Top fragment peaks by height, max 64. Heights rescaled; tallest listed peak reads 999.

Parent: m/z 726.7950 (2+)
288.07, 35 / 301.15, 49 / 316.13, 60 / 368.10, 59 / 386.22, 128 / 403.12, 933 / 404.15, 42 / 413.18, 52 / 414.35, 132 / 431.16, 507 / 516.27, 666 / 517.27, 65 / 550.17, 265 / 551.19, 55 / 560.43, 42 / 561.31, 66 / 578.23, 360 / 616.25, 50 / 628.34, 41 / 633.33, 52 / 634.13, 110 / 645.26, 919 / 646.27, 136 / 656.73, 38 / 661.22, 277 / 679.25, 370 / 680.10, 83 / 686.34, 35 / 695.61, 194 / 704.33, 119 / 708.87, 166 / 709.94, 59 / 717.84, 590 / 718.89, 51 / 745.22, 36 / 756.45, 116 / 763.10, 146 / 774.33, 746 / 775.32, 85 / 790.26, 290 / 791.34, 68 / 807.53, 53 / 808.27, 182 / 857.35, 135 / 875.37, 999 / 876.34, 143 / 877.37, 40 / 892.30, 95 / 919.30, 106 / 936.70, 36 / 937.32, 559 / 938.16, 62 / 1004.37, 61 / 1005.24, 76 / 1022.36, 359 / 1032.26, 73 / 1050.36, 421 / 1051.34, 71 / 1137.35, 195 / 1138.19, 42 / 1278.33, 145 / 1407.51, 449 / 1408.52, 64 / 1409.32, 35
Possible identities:
1. C[Nethylmaleimide]SDFTEEIC[Nethylmaleimide]R - very strong
Calculated mass: 1451.5697 Da
Precursor error: +3.9 ppm
Explained intensity: 81%
Cleavages seen: 8 of 9
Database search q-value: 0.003
Organism: Mus musculus
Observed mass: 1451.575 Da
Peak annotations: {"a2": 288.07, "b2": 316.13, "y2-NH3": 386.22, "y2 or a3": 403.12, "b3-H2O": 413.18, "b3": 431.16, "y3": 516.27, "y3 M+1": 517.27, "a4": 550.17, "b4": 578.23, "y4-NH3": 628.34, "y4": 645.26, "y4 M+1": 646.27, "b5-H2O": 661.22, "b5": 679.25, "b5 M+1": 680.10, "p-H2O++": 717.84, "y5": 774.33, "y5 M+1": 775.32, "b6-H2O": 790.26, "b6-H2O M+1": 791.34, "b6": 808.27, "y6-H2O": 857.35, "y6": 875.37, "y6 M+1": 876.34, "b7-H2O": 919.30, "b7": 937.32, "b7 M+1": 938.16, "y7-H2O": 1004.37, "y7": 1022.36, "b8-H2O": 1032.26, "b8": 1050.36, "b8 M+1": 1051.34, "y8": 1137.35, "y8 M+1": 1138.19, "b9": 1278.33}

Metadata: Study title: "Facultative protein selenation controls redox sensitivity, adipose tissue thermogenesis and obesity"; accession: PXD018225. Organism: Mus musculus. Digest: trypsin. Which instrument and fragmentation? LTQ Orbitrap Velos and CID. Fragments were measured at unit resolution, so match them within 0.5 m/z.